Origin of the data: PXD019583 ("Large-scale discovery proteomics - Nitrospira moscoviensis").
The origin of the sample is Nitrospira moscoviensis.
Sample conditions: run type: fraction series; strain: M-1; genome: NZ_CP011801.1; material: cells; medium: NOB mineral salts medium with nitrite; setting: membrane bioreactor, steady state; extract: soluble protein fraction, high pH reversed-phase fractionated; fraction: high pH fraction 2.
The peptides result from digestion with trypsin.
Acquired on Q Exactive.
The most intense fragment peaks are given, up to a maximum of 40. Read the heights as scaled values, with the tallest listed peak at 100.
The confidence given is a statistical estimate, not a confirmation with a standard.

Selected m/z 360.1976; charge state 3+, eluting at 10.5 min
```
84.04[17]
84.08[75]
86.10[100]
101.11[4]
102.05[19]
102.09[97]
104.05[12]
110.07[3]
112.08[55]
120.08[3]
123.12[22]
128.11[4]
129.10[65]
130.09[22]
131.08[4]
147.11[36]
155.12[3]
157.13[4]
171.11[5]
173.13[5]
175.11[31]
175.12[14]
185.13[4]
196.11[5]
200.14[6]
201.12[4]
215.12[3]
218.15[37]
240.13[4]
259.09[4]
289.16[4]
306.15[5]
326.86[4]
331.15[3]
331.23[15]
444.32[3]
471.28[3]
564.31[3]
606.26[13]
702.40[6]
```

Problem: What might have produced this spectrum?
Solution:
  M[Oxidation]TKEELIAK (0.99)

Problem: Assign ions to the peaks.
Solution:
| m/z | ion |
|---|---|
| 147.11 | y1 |
| 218.15 | y2 |
| 331.23 | y3 |
| 444.32 | y4 |
| 702.40 | y6 |
| 129.10 | y1-H2O |
| 130.09 | y1-NH3 |
| 200.14 | y2-H2O |
| 201.12 | y2-NH3 |
| 84.04 | E-H2O immonium |
| 84.08 | K-NH3 immonium |
| 86.10 | L/I immonium |
| 101.11 | K immonium |
| 102.05 | E immonium |
| 104.05 | M immonium |

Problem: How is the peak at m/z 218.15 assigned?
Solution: That peak, m/z 218.15, is y2: the last 2 residues (AK), charge 1+.